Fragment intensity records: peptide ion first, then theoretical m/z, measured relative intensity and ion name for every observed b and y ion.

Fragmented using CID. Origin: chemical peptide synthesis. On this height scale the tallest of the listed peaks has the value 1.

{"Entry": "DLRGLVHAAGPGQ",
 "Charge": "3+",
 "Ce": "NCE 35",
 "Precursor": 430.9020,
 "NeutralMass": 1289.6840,
 "peak_list": [[147.076,0.04,"y1"],[204.098,0.01,"y2"],[301.151,0.01,"y3"],[396.230,0.02,"b7++"],[425.233,0.02,"y9++"],[467.267,0.05,"b9++"],[495.778,0.20,"b10++"],[544.304,0.06,"b11++"],[572.815,1.00,"b12++"],[637.305,0.03,"y7"]]}

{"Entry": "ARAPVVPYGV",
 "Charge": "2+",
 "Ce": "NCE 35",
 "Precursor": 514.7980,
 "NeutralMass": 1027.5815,
 "peak_list": [[175.108,0.02,"y2"],[346.216,0.03,"b7++"],[427.748,0.04,"b8++"],[435.224,0.94,"y4"],[456.259,0.23,"b9++"],[495.304,0.05,"b5"],[534.292,0.04,"y5"],[594.372,1.00,"b6"],[801.451,0.01,"y8"],[854.488,0.07,"b8"],[911.510,0.02,"b9"]]}

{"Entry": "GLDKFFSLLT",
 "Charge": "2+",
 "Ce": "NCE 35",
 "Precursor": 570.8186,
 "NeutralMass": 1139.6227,
 "peak_list": [[233.150,0.08,"y2"],[414.235,0.10,"b4"],[433.266,0.15,"y4"],[454.747,0.13,"b8++"],[485.766,0.03,"y8++"],[511.289,1.00,"b9++"],[542.308,0.36,"y9++"],[708.372,0.31,"b6"],[727.403,0.03,"y6"],[795.404,0.05,"b7"],[908.488,0.44,"b8"],[970.524,0.08,"y8"],[1021.572,0.21,"b9"]]}

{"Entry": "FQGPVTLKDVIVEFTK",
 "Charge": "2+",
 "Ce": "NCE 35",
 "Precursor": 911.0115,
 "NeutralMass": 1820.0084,
 "peak_list": [[276.134,0.02,"b2"],[333.156,0.03,"b3"],[395.229,0.12,"y3"],[436.255,0.01,"b8++"],[524.271,0.14,"y4"],[529.277,0.05,"b5"],[543.303,0.01,"b10++"],[596.353,0.03,"y10++"],[623.340,0.13,"y5"],[630.325,0.04,"b6"],[646.877,0.03,"y11++"],[649.379,0.03,"b12++"],[696.411,0.02,"y12++"],[713.901,0.02,"b13++"],[736.424,0.12,"y6"],[743.409,0.06,"b7"],[744.937,0.26,"y13++"],[773.448,1.00,"y14++"],[787.435,0.05,"b14++"],[835.492,0.14,"y7"],[837.477,0.13,"y15++"],[871.504,0.05,"b8"],[950.519,0.22,"y8"],[986.531,0.08,"b9"],[1078.614,0.26,"y9"],[1085.599,0.07,"b10"],[1191.698,0.20,"y10"],[1198.683,0.15,"b11"],[1292.746,0.20,"y11"],[1297.751,0.15,"b12"],[1391.814,0.04,"y12"],[1426.794,0.14,"b13"],[1488.867,0.04,"y13"],[1545.889,0.15,"y14"],[1573.862,0.08,"b14"],[1674.910,0.04,"b15"]]}

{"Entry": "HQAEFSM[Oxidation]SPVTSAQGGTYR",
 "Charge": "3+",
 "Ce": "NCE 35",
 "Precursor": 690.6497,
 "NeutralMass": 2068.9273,
 "peak_list": [[337.162,0.01,"b3"],[338.182,0.07,"y2"],[341.169,0.03,"y6++"],[420.204,0.03,"y8++"],[424.174,0.02,"b7++"],[439.230,0.10,"y3"],[466.204,0.05,"b4"],[467.690,0.05,"b8++"],[470.728,0.17,"y9++"],[496.251,0.17,"y4"],[516.216,0.10,"b9++"],[553.273,0.58,"y5"],[565.750,0.34,"b10++"],[568.788,0.29,"y11++"],[612.304,0.12,"y12++"],[613.273,0.09,"b5"],[616.274,0.44,"b11++"],[659.790,0.15,"b12++"],[681.331,1.00,"y6"],[695.309,0.05,"b13++"],[700.305,0.04,"b6"],[729.338,0.03,"y14++"],[752.369,0.24,"y7"],[759.338,0.55,"b14++"],[787.849,0.30,"b15++"],[802.872,0.02,"y15++"],[816.360,0.23,"b16++"],[839.401,0.23,"y8"],[847.340,0.10,"b7"],[866.883,0.11,"b17++"],[867.394,0.14,"y16++"],[934.372,0.20,"b8"],[940.448,0.26,"y9"],[948.415,0.11,"b18++"],[966.941,0.02,"y18++"],[1039.517,0.03,"y10"],[1130.494,0.15,"b10"],[1136.569,0.25,"y11"],[1223.601,0.02,"y12"],[1231.541,0.04,"b11"],[1389.610,0.02,"b13"]]}

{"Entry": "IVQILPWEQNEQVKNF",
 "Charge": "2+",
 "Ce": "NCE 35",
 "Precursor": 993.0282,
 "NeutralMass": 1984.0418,
 "peak_list": [[341.218,0.14,"b3"],[408.224,0.13,"y3"],[454.302,0.20,"b4"],[507.293,0.05,"y4"],[567.386,0.32,"b5"],[568.273,0.12,"y9++"],[635.351,0.04,"y5"],[664.439,0.02,"b6"],[709.839,0.04,"y11++"],[764.394,0.05,"y6"],[766.381,0.05,"y12++"],[822.923,0.04,"y13++"],[850.519,0.07,"b7"],[853.467,0.03,"b14++"],[878.437,0.12,"y7"],[886.952,0.21,"y14++"],[910.489,0.08,"b15++"],[936.486,0.05,"y15++"],[979.561,0.03,"b8"],[1006.495,0.04,"y8"],[1107.620,0.05,"b9"],[1135.538,0.09,"y9"],[1221.663,0.03,"b10"],[1321.617,0.04,"y10"],[1350.705,0.05,"b11"],[1418.670,1.00,"y11"],[1478.764,0.05,"b12"],[1531.754,0.16,"y12"],[1577.832,0.19,"b13"],[1644.838,0.03,"y13"],[1705.927,0.01,"b14"]]}

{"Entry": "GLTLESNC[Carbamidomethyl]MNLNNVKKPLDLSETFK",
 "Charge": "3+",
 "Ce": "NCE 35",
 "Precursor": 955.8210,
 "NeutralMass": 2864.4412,
 "peak_list": [[272.160,0.01,"b3"],[385.245,0.02,"b4"],[395.229,0.03,"y3"],[514.287,0.04,"b5"],[524.271,0.01,"y4"],[525.279,0.01,"y9++"],[589.327,0.07,"y10++"],[601.319,0.02,"b6"],[611.304,0.03,"y5"],[653.374,0.07,"y11++"],[702.909,0.03,"y12++"],[715.362,0.02,"b7"],[724.388,0.17,"y6"],[759.930,0.07,"y13++"],[816.951,0.15,"y14++"],[839.415,0.05,"y7"],[873.493,0.09,"y15++"],[875.393,0.05,"b8"],[908.956,0.03,"b16++"],[930.515,0.23,"y16++"],[996.035,0.20,"y17++"],[1006.433,0.02,"b9"],[1014.024,0.02,"b18++"],[1049.551,0.32,"y9"],[1071.538,0.09,"b19++"],[1076.050,0.28,"y18++"],[1120.476,0.02,"b10"],[1128.080,0.02,"b20++"],[1133.072,0.32,"y19++"],[1171.596,0.02,"b21++"],[1176.588,1.00,"y20++"],[1177.646,0.88,"y10"],[1233.560,0.33,"b11"],[1236.117,0.04,"b22++"],[1241.109,0.70,"y21++"],[1286.641,0.03,"b23++"],[1297.651,0.23,"y22++"],[1305.741,0.04,"y11"],[1347.603,0.02,"b12"],[1560.714,0.02,"b14"]]}

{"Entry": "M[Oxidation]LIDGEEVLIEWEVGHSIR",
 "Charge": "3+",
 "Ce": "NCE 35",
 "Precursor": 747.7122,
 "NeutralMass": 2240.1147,
 "peak_list": [[261.127,0.07,"b2"],[374.211,0.14,"b3"],[375.235,0.05,"y3"],[489.238,0.04,"b4"],[492.257,0.01,"y8++"],[512.294,0.02,"y4"],[556.778,0.01,"y9++"],[569.315,0.04,"y5"],[613.320,0.04,"y10++"],[668.384,0.02,"y6"],[669.862,0.05,"y11++"],[719.396,0.06,"y12++"],[783.917,0.07,"y13++"],[797.426,0.02,"y7"],[848.439,0.04,"y14++"],[876.949,0.27,"y15++"],[903.413,0.02,"b8"],[934.463,1.00,"y16++"],[977.467,0.02,"b17++"],[983.506,0.03,"y8"],[991.005,1.00,"y17++"],[1016.497,0.02,"b9"],[1047.547,0.07,"y18++"],[1112.548,0.02,"y9"]]}

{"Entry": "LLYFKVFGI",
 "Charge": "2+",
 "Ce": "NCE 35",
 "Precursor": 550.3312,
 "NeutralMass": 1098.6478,
 "peak_list": [[189.123,0.03,"y2"],[227.175,0.28,"b2"],[336.192,0.05,"y3"],[390.239,0.08,"b3"],[437.247,0.16,"y7++"],[484.784,0.02,"b8++"],[493.789,0.02,"y8++"],[537.307,0.03,"b4"],[563.355,0.07,"y5"],[665.402,0.01,"b5"],[710.424,0.21,"y6"],[764.471,0.07,"b6"],[873.487,1.00,"y7"],[911.539,0.08,"b7"],[968.560,0.03,"b8"],[986.571,0.02,"y8"]]}

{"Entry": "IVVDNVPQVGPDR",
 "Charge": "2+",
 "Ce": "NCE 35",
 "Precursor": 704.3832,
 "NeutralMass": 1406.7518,
 "peak_list": [[213.160,0.01,"b2"],[312.228,0.02,"b3"],[387.199,0.03,"y3"],[427.255,0.02,"b4"],[444.220,0.23,"y4"],[541.298,0.08,"b5"],[543.289,0.08,"y5"],[598.307,0.13,"y11++"],[640.366,0.32,"b6"],[671.347,0.02,"y6"],[768.400,1.00,"y7"],[865.478,0.04,"b8"],[867.468,0.06,"y8"],[964.546,0.17,"b9"],[981.511,0.05,"y9"],[1021.568,0.03,"b10"],[1096.538,0.08,"y10"],[1195.607,0.07,"y11"],[1233.647,0.01,"b12"]]}